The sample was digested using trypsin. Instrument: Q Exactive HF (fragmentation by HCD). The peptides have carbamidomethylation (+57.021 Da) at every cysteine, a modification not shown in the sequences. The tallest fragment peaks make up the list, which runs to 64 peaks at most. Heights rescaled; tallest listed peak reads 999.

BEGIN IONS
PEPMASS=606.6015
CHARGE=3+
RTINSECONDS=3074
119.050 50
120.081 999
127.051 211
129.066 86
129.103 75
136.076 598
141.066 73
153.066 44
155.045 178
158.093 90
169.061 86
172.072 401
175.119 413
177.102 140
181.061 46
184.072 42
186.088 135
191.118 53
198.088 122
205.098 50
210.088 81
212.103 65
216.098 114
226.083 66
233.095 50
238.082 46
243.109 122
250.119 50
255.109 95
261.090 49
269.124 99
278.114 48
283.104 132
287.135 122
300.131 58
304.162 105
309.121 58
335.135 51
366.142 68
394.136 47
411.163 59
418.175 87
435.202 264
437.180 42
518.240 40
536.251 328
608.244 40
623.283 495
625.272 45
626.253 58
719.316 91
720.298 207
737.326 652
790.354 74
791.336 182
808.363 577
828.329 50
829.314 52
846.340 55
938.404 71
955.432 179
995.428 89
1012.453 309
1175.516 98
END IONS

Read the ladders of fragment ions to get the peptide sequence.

The precursor, m/z 606.6015 with charge state 3+, has neutral mass 1816.783 Da.

Series: y; read from: C-terminus; start: water plus a proton (19.018):
y1 175.119: +156.101 = R
y2 304.162: +129.043 = E
y3 435.202: +131.040 = M
y4 536.251: +101.049 = T
y5 623.283: +87.032 = S
y6 737.326: +114.043 = N
y7 808.363: +71.037 = A
y8 955.432: +147.069 = F
y9 1012.453: +57.021 = G
y10 1175.516: +163.063 = Y
Delta mass, final y ion to intact peptide (MH+): 642.27 = unidentified residues

b ions, from the N-terminus, starting at a proton (1.007):
b2 172.072: +171.065 = tentatively G + N, order unknown
b3 243.109: +71.037 = A
b4 300.131: +57.022 = G

b 300.131 plus y 1175.516 differs from the neutral mass plus two protons by 343.15 = unidentified residues

That gives <gap 171.065>AG<gap 343.15>YGFANSTMER; these steps do not settle the rest.

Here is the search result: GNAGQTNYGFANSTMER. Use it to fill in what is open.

171.065: GN, 171.064 by calculation
343.15: QTN, 343.149 by calculation
The peptide's calculated mass is 1816.780 Da.

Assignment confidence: 0.99
Annotation: 120.081 Imm-F, 737.326 y6, 136.076 Imm-Y, 808.363 y7, 623.283 y5, 175.119 y1, 172.072 b2, 536.251 y4, 1012.453 y9, 435.202 y3, 720.298 y6-17, 791.336 y7-17, 955.432 y8, 155.045 b2-17, 177.102 GF-28 internal, 186.088 NA internal, 283.104 b4-17, 198.088 TN-18 internal, 287.135 y2-17, 243.109 b3, 216.098 TN internal, 304.162 y2, 1175.516 y10, 719.316 y6-18, 158.093 y1-17, 995.428 y9-17, 418.175 y3-17, 129.066 AG internal, 790.354 y7-18, 938.404 y8-17, 226.083 b3-17, 411.163 b5-17, 626.253 b7-17, 300.131 b4, 846.340 b9-17, 335.135 NYG internal, 233.095 TM internal, 205.098 GF internal, 250.119 NY-28 internal, 261.090 ME internal, 278.114 NY internal, 625.272 b7-18, 518.240 y4-18